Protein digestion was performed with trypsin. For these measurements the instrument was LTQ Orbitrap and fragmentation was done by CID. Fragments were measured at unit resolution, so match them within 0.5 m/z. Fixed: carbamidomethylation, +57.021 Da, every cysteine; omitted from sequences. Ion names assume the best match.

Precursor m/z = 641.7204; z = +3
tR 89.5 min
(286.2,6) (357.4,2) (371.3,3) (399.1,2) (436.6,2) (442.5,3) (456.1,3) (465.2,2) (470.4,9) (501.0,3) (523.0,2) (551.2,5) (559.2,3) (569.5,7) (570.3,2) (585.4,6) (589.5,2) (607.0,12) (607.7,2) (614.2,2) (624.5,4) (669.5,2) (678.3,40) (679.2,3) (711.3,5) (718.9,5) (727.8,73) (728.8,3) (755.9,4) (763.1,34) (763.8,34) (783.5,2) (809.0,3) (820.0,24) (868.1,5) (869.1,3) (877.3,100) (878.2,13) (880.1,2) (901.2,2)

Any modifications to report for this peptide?
Modifications to report: none.

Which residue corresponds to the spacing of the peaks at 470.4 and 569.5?
The distance between the peaks is 99.1, which fits the residue mass of valine (V), 99.1.

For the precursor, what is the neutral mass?
It comes to 1922.139 Da, via (m/z − 1.00728) × 3.

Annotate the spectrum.
y(5) 559.2
y(9)^2 501.0
y(11)^2 +IV 607.0
y(13)^2 +AA 678.3
y(14)^2 +V 727.8
y(15)^2 +A 763.1
y(16)^2 +L 820.0
y(17)^2 +D 877.3
b(5) 470.4
b(6) +V 569.5
b(8) +AA 711.3
y(6)-18 669.5
b(6) M+1 570.3

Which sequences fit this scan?
GIDLAVAAIVAELKANARK (confident)

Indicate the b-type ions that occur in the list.
b5, b6 and b8.